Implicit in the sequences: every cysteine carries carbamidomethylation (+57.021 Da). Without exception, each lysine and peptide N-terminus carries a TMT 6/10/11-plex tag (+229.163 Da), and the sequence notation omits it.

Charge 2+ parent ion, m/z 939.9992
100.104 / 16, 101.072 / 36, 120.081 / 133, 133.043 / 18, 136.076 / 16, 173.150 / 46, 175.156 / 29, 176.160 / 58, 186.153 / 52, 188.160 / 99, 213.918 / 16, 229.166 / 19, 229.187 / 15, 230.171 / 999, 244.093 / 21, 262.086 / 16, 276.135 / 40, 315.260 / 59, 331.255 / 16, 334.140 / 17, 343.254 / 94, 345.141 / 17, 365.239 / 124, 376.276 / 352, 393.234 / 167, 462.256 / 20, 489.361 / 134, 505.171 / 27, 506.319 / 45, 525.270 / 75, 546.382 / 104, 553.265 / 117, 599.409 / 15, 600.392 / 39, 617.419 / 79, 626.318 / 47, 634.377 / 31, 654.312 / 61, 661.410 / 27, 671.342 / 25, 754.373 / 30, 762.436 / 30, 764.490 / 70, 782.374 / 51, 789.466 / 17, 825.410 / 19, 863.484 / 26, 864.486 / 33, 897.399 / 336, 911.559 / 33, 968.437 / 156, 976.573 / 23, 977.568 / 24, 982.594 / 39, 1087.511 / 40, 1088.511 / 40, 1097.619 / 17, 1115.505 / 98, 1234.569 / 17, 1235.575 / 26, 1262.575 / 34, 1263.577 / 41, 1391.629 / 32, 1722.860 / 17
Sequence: YCTQDAFFQIK
Confidence in the match: almost certain
PTMs: only the fixed ones
Chemical formula: C81[13C]8H133N17[15N]2O23S
Precursor mass error: +4.6 ppm
Share of listed intensity explained: 77%
Bond coverage: 10 of 10
Protein: Delta(3,5)-Delta(2,4)-dienoyl-CoA isomerase, mitochondrial (Ech1, O35459)
Species: Mus musculus
Neutral mass: 1877.984 Da
Stretches of unproven order: none
Explained peaks: y1 = 376.276, y2 = 489.361, y3 = 617.419, y4 = 764.490, y5 = 911.559, y6 = 982.594, y7 = 1097.619, b1 = 393.234, b2 = 553.265, b3 = 654.312, b4 = 782.374, b5 = 897.399, b6 = 968.437, b7 = 1115.505, b8 = 1262.575, y3-H2O = 599.409, y3-NH3 = 600.392, a1 = 365.239, a2 = 525.270, a3 = 626.318, a4 = 754.373, a7 = 1087.511, internal QD = 244.093, internal CT = 262.086, internal FQ = 276.135, internal DAF = 334.140, internal TQD = 345.141, internal CTQD = 505.171, imm Q = 101.072, imm F = 120.081, imm C(cam) = 133.043, imm Y = 136.076, cleaved tag = 230.171, a7 13C = 1088.511, b8 13C = 1263.577
Probably co-isolated: LYQQTLLQDGLK (2+), giving b2 = 506.319, y3 = 546.382, b3 = 634.377, y4 = 661.410, b4 = 762.436, y5 = 789.466, b5 = 863.484, b6 = 976.573

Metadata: The biological source of the sample is Mus musculus. Experimental condition: material: skeletal muscle. Proteolytic enzyme: trypsin. Instrument for these spectra: Q Exactive HF.